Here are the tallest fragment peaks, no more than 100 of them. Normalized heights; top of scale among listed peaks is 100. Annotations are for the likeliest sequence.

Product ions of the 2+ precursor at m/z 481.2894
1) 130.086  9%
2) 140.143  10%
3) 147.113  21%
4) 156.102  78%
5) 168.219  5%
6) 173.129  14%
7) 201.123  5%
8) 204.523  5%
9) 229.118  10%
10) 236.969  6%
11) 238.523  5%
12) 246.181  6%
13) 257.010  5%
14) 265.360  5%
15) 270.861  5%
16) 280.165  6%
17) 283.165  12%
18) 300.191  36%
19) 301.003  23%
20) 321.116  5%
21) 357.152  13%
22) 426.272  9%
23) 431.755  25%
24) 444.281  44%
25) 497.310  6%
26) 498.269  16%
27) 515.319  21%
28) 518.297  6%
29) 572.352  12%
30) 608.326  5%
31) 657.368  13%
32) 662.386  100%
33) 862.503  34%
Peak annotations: y1 +K at 147.11, y2 +V at 246.18, y4 +PT at 444.28, y5 +A at 515.32, y6 +F at 662.39, y7 +K[Lactyl] at 862.50, y7(2+) at 431.76, b2 +VK[Lactyl] at 300.19, b4 +FA at 518.30, y1-17 at 130.09, y4-18 at 426.27, y5-18 at 497.31, b2-17 at 283.17, int(TV-28) at 173.13, int(TV) at 201.12
Assignment: VK[Lactyl]FAPTVK - 90%
Mods: lactylation on K2
Molecular formula: C46H76N10O12
Intensity explained: 61%
Bonds covered: 6 of 7
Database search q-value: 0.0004
From protein: Aldo-keto reductase family 1 member B1 (LOC113211961, A0A6J1SZR3)
Residues: 2-9
Order not fixed by the main ion series: P5-T6

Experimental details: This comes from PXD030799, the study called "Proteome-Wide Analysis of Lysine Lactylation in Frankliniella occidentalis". The biological source of the sample is Frankliniella sp. BIOUG14947-G11. Experimental condition: material: whole insect; extract: anti-lactyllysine immunoaffinity enrichment. Digestion was done with trypsin. Measured on Q Exactive HF (HCD).